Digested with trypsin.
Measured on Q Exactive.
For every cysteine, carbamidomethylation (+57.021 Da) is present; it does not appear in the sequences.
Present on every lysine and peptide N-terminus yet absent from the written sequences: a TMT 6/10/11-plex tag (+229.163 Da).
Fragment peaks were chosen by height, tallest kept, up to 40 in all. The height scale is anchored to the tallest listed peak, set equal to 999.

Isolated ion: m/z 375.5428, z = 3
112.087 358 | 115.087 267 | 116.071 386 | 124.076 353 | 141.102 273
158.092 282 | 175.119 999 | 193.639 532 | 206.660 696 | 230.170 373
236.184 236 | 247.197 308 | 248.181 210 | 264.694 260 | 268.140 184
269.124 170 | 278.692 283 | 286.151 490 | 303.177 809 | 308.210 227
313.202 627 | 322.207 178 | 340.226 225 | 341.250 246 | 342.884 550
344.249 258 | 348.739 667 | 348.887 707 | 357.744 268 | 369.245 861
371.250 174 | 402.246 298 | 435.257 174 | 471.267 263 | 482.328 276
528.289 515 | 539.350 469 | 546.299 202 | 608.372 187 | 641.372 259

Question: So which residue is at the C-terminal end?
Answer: R, arginine.

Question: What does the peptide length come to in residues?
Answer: 7 residues long.

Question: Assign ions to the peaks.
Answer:
175.119,y1 +R
303.177,y2 +Q
402.246,y3 +V
193.639,b1++ +R
278.692,b3++ +LG
158.092,y1-NH3
286.151,y2-NH3
471.267,y4-H3PO4
528.289,y5-H3PO4
641.372,y6-H3PO4
482.328,b2-NH3
539.350,b3-NH3
313.202,b4-H3PO4++
342.884,precursor-H3PO4+++
112.087,immonium R-NH3
230.170,tag ion

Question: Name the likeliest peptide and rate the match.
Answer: RLGS(+79.97)VQR (99%)

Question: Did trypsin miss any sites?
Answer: Yes: after R1 (1 in all).

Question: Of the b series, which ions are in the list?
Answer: b1 and b3.

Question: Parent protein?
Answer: RNA ligase 1 (RLIG1, Q8N999), residues 3 to 9.

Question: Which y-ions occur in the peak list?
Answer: y1, y2 and y3.